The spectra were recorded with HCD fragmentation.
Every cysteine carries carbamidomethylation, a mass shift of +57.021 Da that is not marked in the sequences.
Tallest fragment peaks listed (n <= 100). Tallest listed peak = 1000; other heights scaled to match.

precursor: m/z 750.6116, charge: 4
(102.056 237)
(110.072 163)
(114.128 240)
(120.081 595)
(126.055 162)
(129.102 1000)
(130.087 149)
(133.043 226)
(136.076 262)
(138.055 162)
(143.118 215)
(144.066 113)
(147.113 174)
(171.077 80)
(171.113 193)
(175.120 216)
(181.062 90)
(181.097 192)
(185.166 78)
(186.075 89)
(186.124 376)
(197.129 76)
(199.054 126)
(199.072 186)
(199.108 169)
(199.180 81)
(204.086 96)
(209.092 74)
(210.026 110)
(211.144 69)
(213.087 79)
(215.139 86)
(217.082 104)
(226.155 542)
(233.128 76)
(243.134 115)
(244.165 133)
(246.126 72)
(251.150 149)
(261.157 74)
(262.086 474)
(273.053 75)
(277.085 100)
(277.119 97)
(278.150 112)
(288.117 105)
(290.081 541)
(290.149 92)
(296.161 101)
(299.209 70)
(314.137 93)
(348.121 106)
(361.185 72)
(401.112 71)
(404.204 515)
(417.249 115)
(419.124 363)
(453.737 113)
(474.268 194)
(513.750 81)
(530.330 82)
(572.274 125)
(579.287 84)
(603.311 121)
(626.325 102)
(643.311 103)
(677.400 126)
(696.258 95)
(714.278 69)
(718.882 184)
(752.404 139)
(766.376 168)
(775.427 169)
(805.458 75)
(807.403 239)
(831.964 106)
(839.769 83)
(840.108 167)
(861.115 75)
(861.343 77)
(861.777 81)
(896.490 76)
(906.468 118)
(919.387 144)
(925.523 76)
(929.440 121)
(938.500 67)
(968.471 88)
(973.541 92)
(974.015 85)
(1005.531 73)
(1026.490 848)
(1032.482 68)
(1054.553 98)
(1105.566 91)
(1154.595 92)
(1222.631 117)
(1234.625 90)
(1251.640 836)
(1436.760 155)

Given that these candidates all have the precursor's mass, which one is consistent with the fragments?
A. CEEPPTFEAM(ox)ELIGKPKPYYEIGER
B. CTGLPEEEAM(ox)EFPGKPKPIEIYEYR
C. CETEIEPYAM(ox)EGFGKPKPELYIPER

Candidate A.

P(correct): 0.99
Annotated peaks: 175.120 is y1 +R, 361.185 is y3 +GE, 181.097 is y3++, 474.268 is y4 +I, 603.311 is y5 +E, 766.376 is y6 +Y, 929.440 is y7 +Y, 1026.490 is y8 +P, 513.750 is y8++, 1154.595 is y9 +K, 1251.640 is y10 +P, 626.325 is y10++, 1436.760 is y12 +GK, 718.882 is y12++, 775.427 is y13++ +I, 831.964 is y14++ +L, 896.490 is y15++ +E, 1005.531 is y17++ +AM(ox), 861.115 is y22+++, 290.081 is b2 +CE, 419.124 is b3 +E, 714.278 is b6 +PPT, 861.343 is b7 +F, 1234.625 is y10-NH3, 401.112 is b3-H2O, 133.043 is a1, 262.086 is a2, 143.118 is internal-IG-CO, 171.113 is internal-IG, 186.124 is internal-GK, 199.108 is internal-PT, 215.139 is internal-EL-CO, 226.155 is internal-KP, 243.134 is internal-EL, 277.085 is internal-M(ox)E, 277.119 is internal-FE, 278.150 is internal-PPT-H2O, 296.161 is internal-PPT, 299.209 is internal-IGK, 348.121 is internal-EAM(ox), 572.274 is internal-PPTFE, 643.311 is internal-PPTFEA, 102.056 is imm. E, 120.081 is imm. F, 136.076 is imm. Y